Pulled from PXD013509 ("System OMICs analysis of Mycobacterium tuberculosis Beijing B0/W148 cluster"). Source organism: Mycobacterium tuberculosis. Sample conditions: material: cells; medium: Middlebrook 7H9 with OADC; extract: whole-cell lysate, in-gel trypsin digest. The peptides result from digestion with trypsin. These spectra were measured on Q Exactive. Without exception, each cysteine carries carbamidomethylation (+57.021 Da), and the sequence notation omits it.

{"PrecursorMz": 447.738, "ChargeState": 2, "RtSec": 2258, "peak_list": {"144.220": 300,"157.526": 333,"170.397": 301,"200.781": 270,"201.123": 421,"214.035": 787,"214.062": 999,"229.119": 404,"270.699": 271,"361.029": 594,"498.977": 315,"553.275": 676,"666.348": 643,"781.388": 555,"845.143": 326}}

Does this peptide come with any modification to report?
No modifications to list.

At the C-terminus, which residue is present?
Arginine, i.e. R.

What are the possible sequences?
  LDLSQYR (very high)

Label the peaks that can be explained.
a2 = 201.12 | b2 = 229.12 | y4 = 553.28 | y5 = 666.35 | y6 = 781.39

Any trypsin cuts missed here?
None were missed.

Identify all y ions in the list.
y4, y5 and y6.